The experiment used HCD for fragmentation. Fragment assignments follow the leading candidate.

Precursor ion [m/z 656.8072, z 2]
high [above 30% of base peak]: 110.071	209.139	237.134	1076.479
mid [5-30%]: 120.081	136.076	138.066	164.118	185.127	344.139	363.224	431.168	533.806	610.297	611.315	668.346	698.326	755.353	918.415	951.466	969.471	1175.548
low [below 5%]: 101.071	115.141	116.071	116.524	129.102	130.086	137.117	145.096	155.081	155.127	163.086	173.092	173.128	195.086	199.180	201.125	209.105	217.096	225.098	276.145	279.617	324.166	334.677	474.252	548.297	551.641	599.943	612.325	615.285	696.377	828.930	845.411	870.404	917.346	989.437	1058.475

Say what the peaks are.
344.139 -> y3 +HGM, 431.168 -> y4 +S, 698.326 -> y7 +PGL, 755.353 -> y8 +G, 918.415 -> y9 +Y, 989.437 -> y10 +A, 1076.479 -> y11 +S, 1175.548 -> y12 +V, 237.134 -> b2 +HV, 324.166 -> b3 +S, 615.285 -> b6 +AYG, 969.471 -> b10, 1058.475 -> y11-H2O, 951.466 -> b10-H2O, 209.139 -> a2, 155.081 -> internal GP, 195.086 -> internal HG, 225.098 -> internal SH, 110.071 -> Imm-H, 136.076 -> Imm-Y

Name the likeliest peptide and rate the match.
HVSAYGPGLSHGM
How sure: 99%
Close rivals: nothing close

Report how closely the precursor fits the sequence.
-2.4 ppm, based on a calculated m/z of 656.8088.

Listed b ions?
b2, b3, b6 and b10.